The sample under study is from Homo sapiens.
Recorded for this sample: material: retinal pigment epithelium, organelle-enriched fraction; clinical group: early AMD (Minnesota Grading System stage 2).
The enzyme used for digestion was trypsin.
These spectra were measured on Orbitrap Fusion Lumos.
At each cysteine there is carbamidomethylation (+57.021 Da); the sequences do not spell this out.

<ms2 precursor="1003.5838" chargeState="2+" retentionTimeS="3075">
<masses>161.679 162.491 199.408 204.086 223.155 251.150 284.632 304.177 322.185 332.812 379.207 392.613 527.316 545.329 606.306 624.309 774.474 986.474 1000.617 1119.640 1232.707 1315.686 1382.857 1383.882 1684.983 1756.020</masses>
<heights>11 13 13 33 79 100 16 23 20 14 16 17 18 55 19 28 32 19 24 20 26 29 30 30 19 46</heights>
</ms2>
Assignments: a2 = 223.155, b2 = 251.150, b3-H2O = 304.177, b3 = 322.185, b4 = 379.207, y5-H2O = 527.316, y5 = 545.329, b7 = 624.309, y7 = 774.474, b13 = 1232.707, y13 = 1382.857, y17 = 1684.983, y18 = 1756.020
Match: HLAGSASPSVVLITKPTTVK
Posterior probability: 90%
Mods: none
Calculated mass: 2005.1572 Da
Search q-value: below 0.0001
Species: Homo sapiens
Measured neutral mass: 2005.153 Da